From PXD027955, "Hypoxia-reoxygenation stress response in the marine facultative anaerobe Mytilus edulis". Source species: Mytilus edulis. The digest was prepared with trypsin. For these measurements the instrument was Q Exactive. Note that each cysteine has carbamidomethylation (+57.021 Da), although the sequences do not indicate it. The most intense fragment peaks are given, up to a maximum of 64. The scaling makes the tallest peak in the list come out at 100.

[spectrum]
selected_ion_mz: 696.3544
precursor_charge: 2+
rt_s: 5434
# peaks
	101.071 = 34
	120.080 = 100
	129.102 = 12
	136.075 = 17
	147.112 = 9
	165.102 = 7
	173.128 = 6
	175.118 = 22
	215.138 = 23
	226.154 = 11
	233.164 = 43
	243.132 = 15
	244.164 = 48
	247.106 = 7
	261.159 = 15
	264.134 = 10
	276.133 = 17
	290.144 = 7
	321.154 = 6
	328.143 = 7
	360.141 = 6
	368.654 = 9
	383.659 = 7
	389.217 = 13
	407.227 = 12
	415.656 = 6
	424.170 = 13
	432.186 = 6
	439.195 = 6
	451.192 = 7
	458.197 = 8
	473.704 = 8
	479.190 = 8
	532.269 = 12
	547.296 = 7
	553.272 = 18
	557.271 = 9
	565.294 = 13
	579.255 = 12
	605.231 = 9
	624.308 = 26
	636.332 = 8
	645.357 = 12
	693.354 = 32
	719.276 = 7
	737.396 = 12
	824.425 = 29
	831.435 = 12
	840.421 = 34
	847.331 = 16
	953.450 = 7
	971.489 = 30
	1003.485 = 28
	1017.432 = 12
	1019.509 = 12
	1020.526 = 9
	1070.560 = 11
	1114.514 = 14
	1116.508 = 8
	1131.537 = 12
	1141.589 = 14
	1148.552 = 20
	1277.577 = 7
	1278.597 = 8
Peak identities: 147.112 [y1+], 244.164 [y2+], 407.227 [y3+], 565.294 [y5+], 636.332 [y6+], 693.354 [y7+], 840.421 [y8+], 1003.485 [y9+], 1131.537 [y10+], 261.159 [b2+], 389.217 [b3+], 129.102 [y1-H2O+], 226.154 [y2-H2O+], 1114.514 [y10-NH3+], 557.271 [y10-H2O++], 233.164 [a2+], 276.133 [internal FQ], 439.195 [internal FQY], 101.071 [imm. Q], 120.080 [imm. F], 136.075 [imm. Y]
Assignment: LFQYFGAGTYPK (near certain, 99%)
Modified residues: none | Error: +1.5 ppm | Matched intensity: 49% | Protein match: ATPeF0F (MEDL_62104, A0A8S3V6D8) | Location: 90-101 | Order not shown by the fragments: L1-F2, G8-T9
Likely also present: GREDM[Oxidation]NQVAVFSLATNYR (3+), giving 175.118 [y1+], 458.197 [b4+], 553.272 [y4+], 605.231 [b5+], 624.308 [y5+], 719.276 [b6+], 737.396 [y6+], 824.425 [y7+], 847.331 [b7+], 971.489 [y8+], 1017.432 [b9+], 1070.560 [y9+], 1116.508 [b10+], 1141.589 [y10+]